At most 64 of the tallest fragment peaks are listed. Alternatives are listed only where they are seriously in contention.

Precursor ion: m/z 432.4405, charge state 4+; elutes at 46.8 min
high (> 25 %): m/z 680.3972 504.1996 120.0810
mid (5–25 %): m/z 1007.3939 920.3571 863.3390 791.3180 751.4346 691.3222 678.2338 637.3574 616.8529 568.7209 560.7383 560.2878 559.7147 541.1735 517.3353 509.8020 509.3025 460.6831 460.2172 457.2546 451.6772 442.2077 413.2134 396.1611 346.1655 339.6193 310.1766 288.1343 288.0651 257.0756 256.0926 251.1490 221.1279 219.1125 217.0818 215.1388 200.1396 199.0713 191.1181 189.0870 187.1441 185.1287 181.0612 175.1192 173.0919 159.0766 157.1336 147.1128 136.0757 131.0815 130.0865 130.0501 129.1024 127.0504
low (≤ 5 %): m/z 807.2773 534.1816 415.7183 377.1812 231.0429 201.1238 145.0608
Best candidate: GTFATLSELHC[Glutathione]DK, probable
Elemental formula: C71H111N19O27S2
Calculated mass: 1725.7338 Da
Error: -0.5 ppm
Protein match: Hemoglobin subunit beta (HBB, P68871)
Position in protein: 84-96
Neutral mass: 1725.733 Da
Fragment matches:
ion	m/z
Imm-F	120.08
y1-H2O	129.10
y1-NH3	130.09
a2	131.08
y1	147.11
b2	159.08
b3-H2O	288.13
b4	377.18
y5-H2O^2	451.68
b5-H2O	460.22
y5^2	460.68
y7-H2O^2	559.71
y7^2	568.72
y4	807.28
y5	920.36

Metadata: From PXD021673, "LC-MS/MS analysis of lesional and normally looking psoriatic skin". Species sampled: Homo sapiens. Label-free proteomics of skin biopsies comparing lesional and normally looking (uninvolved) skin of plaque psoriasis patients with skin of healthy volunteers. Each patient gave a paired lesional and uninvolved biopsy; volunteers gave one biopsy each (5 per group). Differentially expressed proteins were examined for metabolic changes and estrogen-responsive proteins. Sample details: material: healthy skin; clinical group: healthy volunteer. Proteins were cut into peptides with trypsin. Acquisition details: instrument Q Exactive, fragmentation HCD.